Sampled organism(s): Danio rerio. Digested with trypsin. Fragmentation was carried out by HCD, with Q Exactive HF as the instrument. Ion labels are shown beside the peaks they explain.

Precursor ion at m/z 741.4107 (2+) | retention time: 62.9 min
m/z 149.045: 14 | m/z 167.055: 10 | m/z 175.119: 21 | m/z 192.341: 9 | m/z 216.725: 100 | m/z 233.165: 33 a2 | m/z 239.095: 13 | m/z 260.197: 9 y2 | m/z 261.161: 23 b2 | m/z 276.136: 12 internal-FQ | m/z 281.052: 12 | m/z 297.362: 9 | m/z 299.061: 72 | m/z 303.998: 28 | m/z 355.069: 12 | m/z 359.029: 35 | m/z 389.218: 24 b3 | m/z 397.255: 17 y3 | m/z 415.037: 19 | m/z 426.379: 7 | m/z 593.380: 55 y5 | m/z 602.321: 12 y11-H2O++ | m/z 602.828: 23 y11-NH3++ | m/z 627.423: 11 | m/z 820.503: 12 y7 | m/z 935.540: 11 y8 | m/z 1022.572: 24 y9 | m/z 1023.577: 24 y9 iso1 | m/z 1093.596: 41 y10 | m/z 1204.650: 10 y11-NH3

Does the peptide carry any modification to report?
None to report.

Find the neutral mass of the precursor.
It comes to 1480.807 Da, via (m/z − 1.00728) × 2.

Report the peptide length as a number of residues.
Its length is 13 residues.

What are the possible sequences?
1. IFQASDNIPVHLK | 99%

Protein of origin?
Cytochrome c oxidase subunit 7A2-like, mitochondrial (cox7a2l, Q7SXI1), residues 67 to 79.

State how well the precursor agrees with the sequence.
Calculation gives m/z 741.4092, hence an error of +2.0 ppm.

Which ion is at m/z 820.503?
It is y7 at m/z 820.503: the last 7 residues (NIPVHLK), charge 1+.